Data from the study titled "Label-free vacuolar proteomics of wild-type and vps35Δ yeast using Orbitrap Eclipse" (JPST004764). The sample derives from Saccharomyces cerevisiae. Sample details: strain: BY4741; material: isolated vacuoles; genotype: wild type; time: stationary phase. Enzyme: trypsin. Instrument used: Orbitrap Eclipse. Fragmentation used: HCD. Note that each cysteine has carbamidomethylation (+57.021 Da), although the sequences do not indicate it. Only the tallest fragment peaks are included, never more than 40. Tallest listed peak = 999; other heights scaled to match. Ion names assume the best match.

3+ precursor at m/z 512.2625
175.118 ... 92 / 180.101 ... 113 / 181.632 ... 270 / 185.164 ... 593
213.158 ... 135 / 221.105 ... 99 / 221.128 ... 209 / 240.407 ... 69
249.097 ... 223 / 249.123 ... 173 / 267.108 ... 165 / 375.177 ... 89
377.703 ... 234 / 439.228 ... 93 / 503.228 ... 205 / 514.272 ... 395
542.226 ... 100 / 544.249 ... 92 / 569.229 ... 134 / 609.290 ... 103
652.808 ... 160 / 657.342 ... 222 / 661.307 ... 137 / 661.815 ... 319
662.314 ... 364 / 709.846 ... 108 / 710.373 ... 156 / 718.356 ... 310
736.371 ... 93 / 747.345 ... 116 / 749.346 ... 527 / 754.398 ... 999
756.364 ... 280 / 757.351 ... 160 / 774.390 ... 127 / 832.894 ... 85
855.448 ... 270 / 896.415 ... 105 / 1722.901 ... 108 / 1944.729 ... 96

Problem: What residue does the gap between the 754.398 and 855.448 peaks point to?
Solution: Gap: 101.050 | Match: threonine (T) | Residue mass: 101.048

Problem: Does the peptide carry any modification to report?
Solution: No, none.

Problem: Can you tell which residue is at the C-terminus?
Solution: The residue is arginine (R).

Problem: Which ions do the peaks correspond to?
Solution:
175.118  y1 +R
657.342  y5
754.398  y6 +P
377.703  y6++
855.448  y7 +T
661.815  y11++
718.356  y12++ +L
213.158  b2 +VL
652.808  y11-H2O++
709.846  y12-NH3++
662.314  b6-H2O
185.164  a2
221.128  internal TF-CO
249.123  internal TF

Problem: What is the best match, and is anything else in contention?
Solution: VLDTNHTPPTFHR
Posterior probability: 0.99

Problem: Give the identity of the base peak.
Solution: The peak at m/z 754.398 is the ion y6, which here means the last 6 residues (PPTFHR), charge 1+.

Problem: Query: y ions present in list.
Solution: y1, y5, y6, y7, y11 and y12.

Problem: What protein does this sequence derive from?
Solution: V-type proton ATPase subunit a, vacuolar isoform (VPH1, P32563), residues 370 to 382.

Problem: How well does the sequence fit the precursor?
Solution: The calculated m/z comes out at 512.2636, for an error of -2.1 ppm.